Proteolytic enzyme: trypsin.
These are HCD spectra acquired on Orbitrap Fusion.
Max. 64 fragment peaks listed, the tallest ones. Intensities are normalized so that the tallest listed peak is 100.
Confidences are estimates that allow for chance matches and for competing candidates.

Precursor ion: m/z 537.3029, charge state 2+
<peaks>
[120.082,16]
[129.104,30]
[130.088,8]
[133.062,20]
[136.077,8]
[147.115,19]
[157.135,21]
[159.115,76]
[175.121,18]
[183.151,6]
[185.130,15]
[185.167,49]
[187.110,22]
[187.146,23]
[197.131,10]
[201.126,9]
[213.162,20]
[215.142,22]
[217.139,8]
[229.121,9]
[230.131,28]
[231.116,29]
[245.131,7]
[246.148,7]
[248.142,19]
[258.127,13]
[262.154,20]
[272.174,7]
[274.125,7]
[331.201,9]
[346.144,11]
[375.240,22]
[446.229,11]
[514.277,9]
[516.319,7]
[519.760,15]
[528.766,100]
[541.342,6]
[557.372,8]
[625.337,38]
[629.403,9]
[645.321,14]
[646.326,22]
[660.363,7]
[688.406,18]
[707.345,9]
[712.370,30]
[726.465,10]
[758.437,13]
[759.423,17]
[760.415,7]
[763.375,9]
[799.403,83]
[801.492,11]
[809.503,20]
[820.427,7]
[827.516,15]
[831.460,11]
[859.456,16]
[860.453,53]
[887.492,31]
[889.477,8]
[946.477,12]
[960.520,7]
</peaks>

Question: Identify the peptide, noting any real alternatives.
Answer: SVEELNAAIK (prob. 99%)

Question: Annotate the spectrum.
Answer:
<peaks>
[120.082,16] [n/a]
[129.104,30] [y1-H2O]
[130.088,8] [y1-NH3]
[133.062,20] [n/a]
[136.077,8] [n/a]
[147.115,19] [y1]
[157.135,21] [n/a]
[159.115,76] [a2]
[175.121,18] [n/a]
[183.151,6] [n/a]
[185.130,15] [n/a]
[185.167,49] [n/a]
[187.110,22] [b2]
[187.146,23] [n/a]
[197.131,10] [n/a]
[201.126,9] [n/a]
[213.162,20] [n/a]
[215.142,22] [n/a]
[217.139,8] [n/a]
[229.121,9] [n/a]
[230.131,28] [n/a]
[231.116,29] [n/a]
[245.131,7] [n/a]
[246.148,7] [n/a]
[248.142,19] [n/a]
[258.127,13] [n/a]
[262.154,20] [n/a]
[272.174,7] [n/a]
[274.125,7] [n/a]
[331.201,9] [n/a]
[346.144,11] [n/a]
[375.240,22] [n/a]
[446.229,11] [n/a]
[514.277,9] [n/a]
[516.319,7] [y5]
[519.760,15] [n/a]
[528.766,100] [n/a]
[541.342,6] [n/a]
[557.372,8] [n/a]
[625.337,38] [n/a]
[629.403,9] [y6]
[645.321,14] [n/a]
[646.326,22] [n/a]
[660.363,7] [n/a]
[688.406,18] [n/a]
[707.345,9] [n/a]
[712.370,30] [n/a]
[726.465,10] [n/a]
[758.437,13] [y7]
[759.423,17] [n/a]
[760.415,7] [n/a]
[763.375,9] [n/a]
[799.403,83] [n/a]
[801.492,11] [n/a]
[809.503,20] [n/a]
[820.427,7] [n/a]
[827.516,15] [n/a]
[831.460,11] [n/a]
[859.456,16] [n/a]
[860.453,53] [n/a]
[887.492,31] [y8]
[889.477,8] [n/a]
[946.477,12] [n/a]
[960.520,7] [n/a]
</peaks>
Likely co-fragmented peptide: QFSSSYLSR, charge 2, m/z 537.77; its peaks: y1 175.121, y2 262.154, y3 375.240, y5 625.337, y6 712.370, y7 799.403, y8 946.477